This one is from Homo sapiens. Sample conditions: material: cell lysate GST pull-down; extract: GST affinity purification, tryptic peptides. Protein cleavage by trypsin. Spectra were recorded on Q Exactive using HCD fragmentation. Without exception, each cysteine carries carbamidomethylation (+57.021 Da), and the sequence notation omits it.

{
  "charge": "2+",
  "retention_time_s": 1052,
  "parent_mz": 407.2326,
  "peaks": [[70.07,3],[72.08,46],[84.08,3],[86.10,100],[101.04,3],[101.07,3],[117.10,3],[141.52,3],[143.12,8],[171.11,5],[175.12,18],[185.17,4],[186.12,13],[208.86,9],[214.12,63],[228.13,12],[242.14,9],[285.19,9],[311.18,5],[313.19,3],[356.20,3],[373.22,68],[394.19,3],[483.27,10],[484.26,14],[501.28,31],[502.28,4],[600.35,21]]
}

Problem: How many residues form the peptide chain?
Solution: A total of 7 residues.

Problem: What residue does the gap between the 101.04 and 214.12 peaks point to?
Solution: Peak-to-peak difference 113.08; matches leucine or isoleucine (L/I), residue mass 113.08.

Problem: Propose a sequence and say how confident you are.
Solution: (+43.01)-GLVQPTR - 0.85; else anything else - 0.15

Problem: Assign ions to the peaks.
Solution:
m/z 70.07: imm P
m/z 72.08: imm V
m/z 86.10: imm L/I
m/z 101.04: b1
m/z 101.07: imm Q
m/z 175.12: y1
m/z 186.12: a2
m/z 214.12: b2
m/z 228.13: int. VQ
m/z 242.14: y4-H2O(2+)
m/z 285.19: a3
m/z 313.19: b3
m/z 356.20: y3-NH3
m/z 373.22: y3
m/z 483.27: y4-H2O
m/z 484.26: y4-NH3
m/z 501.28: y4
m/z 600.35: y5

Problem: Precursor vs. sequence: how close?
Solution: m/z calculated: 407.2325. Resulting error: +0.2 ppm.

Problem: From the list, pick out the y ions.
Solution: y1, y3, y4 and y5.

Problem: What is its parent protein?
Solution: Glutathione S-transferase class-mu 26 kDa isozyme (P08515, Schistosoma japonicum), residues 12 to 18.